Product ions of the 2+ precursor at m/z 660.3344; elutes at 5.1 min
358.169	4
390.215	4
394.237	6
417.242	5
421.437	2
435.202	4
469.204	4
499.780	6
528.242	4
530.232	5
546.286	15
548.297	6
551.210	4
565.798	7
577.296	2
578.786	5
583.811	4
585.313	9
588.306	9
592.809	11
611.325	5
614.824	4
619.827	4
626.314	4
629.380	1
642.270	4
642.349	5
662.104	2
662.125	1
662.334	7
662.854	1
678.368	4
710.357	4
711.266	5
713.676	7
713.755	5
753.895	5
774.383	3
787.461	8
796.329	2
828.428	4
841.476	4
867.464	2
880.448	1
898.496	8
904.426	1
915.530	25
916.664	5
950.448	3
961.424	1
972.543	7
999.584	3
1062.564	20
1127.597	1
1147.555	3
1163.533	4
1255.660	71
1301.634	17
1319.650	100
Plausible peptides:
1) AGEM[+15.9949]QKLELER, probability 99%
Chemical formula: C54H94N16O20S; Calculated monoisotopic mass: 1318.6551 Da; Bond coverage: 5 of 10
Marked peaks:
mz,ion
417.242,y3
546.286,y4
787.461,y6
394.237,y6²⁺
915.530,y7
1062.564,y8
774.383,b7
642.349,y5-NH3
898.496,y7-NH3
469.204,b5-CH4SO

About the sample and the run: For digestion, trypsin was used.